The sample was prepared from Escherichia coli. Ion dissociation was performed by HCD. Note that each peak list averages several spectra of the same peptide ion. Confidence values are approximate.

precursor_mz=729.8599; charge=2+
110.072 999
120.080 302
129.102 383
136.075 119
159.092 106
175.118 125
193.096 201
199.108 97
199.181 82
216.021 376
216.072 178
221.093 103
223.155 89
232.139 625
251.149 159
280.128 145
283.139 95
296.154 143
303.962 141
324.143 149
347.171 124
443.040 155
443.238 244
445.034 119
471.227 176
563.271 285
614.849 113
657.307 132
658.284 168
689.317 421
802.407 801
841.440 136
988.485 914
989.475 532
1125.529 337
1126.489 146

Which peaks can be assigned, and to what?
{"110.072": "Imm-H", "136.075": "Imm-Y", "159.092": "Imm-W", "175.118": "y1", "193.096": "a2", "221.093": "b2", "223.155": "int LH-CO", "232.139": "y2", "251.149": "int LH", "296.154": "int HW-CO", "324.143": "int HW", "347.171": "y3", "443.238": "a4", "471.227": "b4", "563.271": "y9^2+", "657.307": "b5", "689.317": "y6", "802.407": "y7", "988.485": "y8", "989.475": "y8 13C", "1125.529": "y9"}

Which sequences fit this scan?
GYLHWINVEDGR
Posterior probability: 99%

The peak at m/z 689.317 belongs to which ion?
What appears at m/z 689.317 is y6, namely the last 6 residues (NVEDGR), charge 1+.